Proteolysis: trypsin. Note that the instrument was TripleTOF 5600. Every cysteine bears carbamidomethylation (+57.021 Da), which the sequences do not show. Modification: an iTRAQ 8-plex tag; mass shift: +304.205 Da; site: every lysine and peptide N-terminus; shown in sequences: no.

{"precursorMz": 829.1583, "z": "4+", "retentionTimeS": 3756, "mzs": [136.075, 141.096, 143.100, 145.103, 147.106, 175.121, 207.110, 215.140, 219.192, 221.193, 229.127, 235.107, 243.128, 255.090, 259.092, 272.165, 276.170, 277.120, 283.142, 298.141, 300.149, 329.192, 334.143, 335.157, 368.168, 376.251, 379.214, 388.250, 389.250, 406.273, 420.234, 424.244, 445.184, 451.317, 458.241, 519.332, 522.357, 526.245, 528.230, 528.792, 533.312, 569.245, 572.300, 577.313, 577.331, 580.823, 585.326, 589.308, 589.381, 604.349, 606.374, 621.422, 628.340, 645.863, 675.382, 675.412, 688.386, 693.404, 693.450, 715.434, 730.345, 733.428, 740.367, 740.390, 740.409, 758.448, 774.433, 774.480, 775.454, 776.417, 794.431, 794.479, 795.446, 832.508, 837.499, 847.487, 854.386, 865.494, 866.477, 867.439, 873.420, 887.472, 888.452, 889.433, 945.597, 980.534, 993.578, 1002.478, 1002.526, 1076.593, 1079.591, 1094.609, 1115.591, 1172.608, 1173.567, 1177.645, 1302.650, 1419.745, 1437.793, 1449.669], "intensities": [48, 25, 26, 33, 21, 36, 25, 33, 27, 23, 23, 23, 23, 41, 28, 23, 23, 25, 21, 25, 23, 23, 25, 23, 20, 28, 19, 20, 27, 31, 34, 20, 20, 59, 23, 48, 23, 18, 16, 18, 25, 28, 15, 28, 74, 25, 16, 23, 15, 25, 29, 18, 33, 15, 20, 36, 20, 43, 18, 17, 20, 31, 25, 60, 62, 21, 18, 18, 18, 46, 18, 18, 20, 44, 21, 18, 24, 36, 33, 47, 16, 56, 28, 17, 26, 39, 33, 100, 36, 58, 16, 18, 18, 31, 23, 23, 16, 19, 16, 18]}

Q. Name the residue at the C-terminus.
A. Arginine [R].

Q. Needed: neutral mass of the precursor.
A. That works out to 3312.604 Da: (m/z − 1.00728) × 4.

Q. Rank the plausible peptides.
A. TLSSTAQTTIEIDSLFEGIDFYSTITR
Confidence: confident, 99%

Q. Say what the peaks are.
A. 136.075 is Imm-Y, 175.121 is y1, 276.170 is y2, 334.143 is int. FEG, 389.250 is y3, 406.273 is b1, 519.332 is b2, 577.331 is y5, 606.374 is b3, 675.412 is b4-18, 693.404 is b4, 740.390 is y6, 776.417 is b5-18, 794.479 is b5, 837.499 is a6, 847.487 is b6-18, 865.494 is b6, 873.420 is y15-18(2+), 887.472 is y7, 993.578 is b7, 1002.478 is y8, 1076.593 is b8-18, 1094.609 is b8, 1115.591 is y9, 1172.608 is y10, 1177.645 is b9-18, 1302.650 is y23-17(2+), 1419.745 is b11-18, 1437.793 is b11

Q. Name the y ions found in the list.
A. y1, y2, y3, y5, y6, y7, y8, y9 and y10.

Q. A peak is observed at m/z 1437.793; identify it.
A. m/z 1437.793 is labelled b11, which refers to the first 11 residues (TLSSTAQTTIE), charge 1+.

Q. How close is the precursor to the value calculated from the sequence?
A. The theoretical m/z is 829.1803, which gives an error of -26.5 ppm.

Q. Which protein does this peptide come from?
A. Heat shock protein 70 family protein (HSP71.8, A0A445BQM2), residues 282 to 308 (shared; other genes: 2).